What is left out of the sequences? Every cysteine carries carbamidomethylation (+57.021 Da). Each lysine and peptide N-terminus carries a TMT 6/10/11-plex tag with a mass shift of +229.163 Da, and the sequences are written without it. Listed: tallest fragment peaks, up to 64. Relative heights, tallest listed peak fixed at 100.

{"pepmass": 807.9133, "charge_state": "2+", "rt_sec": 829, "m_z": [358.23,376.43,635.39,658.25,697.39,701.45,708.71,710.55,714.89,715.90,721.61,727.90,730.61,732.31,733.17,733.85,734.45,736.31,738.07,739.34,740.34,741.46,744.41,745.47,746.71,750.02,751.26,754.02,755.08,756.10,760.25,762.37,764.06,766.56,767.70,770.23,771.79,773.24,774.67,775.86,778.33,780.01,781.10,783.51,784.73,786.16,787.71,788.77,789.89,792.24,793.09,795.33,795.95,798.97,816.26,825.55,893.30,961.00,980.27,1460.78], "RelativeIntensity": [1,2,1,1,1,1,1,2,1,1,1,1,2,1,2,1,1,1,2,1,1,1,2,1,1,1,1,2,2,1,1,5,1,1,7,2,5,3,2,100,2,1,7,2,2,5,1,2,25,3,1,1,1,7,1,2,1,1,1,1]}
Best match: QNYEEM(ox)QAK (prob. 90%)
Modifications: oxidation on M6; Molecular formula: C63[13C]8H113N15[15N]2O23S; Theoretical neutral mass: 1613.8125 Da; Precursor error: -0.3 ppm; Bond coverage: 0 of 8; From protein: DNA-directed RNA polymerase II subunit GRINL1A (POLR2M, P0CAP2); Residues: 318-326; Species: Homo sapiens; Precursor neutral mass: 1613.812 Da; Residues the ladder does not order: Q1-K9
Annotation: 798.97 is p-H2O 2+

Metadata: The sample was prepared from Homo sapiens. Sample conditions: run type: fraction series; material: hiPSC-derived pancreatic endocrine cells and adult pancreatic islets (mixed in TMT pool); extract: basic pH reversed-phase peptide fraction. Digestion was done with trypsin. The instrument was Orbitrap Fusion, and the fragmentation method was CID. Expect fragment mass errors of up to 0.5 m/z.